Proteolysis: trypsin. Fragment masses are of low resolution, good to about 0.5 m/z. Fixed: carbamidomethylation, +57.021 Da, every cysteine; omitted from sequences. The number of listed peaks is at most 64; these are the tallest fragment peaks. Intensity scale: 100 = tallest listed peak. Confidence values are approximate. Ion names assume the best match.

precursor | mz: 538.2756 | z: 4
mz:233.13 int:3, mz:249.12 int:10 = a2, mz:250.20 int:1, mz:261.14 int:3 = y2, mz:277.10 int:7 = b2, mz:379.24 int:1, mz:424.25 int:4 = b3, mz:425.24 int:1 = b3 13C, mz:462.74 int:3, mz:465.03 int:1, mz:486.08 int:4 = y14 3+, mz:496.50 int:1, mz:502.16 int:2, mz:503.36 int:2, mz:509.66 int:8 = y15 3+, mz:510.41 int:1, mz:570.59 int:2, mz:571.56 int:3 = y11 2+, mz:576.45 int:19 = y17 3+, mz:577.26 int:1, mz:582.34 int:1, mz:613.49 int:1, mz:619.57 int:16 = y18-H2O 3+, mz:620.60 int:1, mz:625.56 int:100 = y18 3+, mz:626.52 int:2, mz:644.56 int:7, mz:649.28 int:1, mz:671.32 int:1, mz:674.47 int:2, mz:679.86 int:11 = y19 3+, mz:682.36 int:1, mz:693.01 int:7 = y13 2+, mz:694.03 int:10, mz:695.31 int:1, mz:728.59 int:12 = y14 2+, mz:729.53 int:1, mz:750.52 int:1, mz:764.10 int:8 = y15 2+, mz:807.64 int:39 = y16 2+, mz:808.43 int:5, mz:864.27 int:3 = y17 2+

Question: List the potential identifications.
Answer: LYFLSAASRPLCTGGHASNK
Match probability: 0.99

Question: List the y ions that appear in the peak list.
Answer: y2, y11, y13, y14, y15, y16, y17, y18 and y19.